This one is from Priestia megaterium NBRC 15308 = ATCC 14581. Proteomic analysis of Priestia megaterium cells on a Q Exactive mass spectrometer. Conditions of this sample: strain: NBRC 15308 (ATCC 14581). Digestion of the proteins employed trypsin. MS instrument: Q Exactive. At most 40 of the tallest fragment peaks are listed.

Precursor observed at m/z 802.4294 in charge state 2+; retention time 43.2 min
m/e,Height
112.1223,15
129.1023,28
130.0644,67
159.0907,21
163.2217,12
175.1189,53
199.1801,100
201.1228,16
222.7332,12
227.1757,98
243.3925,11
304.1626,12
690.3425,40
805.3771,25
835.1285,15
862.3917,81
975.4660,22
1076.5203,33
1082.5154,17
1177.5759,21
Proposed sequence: ILLSTTIGDEEKER (prob. 0.99)
PTMs: none; Chemical formula: C68H118N18O26; Calculated mass: 1602.8465 Da; Mass error: -1.4 ppm; Share of listed intensity explained: 72%; Cleavages seen: 9 of 13; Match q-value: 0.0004; From protein: Putative alp7A (BG04_5864, A0A0B6AWW0); Taxon: Priestia megaterium; Precursor neutral mass: 1602.844 Da; Order not fixed by the main ion series: L3-S4, E10-K12
Peaks accounted for:
| m/z | ion |
|---|---|
| 199.18 | a2 |
| 227.18 | b2 |
| 862.39 | y7 |
| 175.12 | y1 |
| 690.34 | y5 |
| 1076.52 | y9 |
| 805.38 | y6 |
| 975.47 | y8 |
| 1177.58 | y10 |
| 201.12 | int(LS) |
| 304.16 | y2 |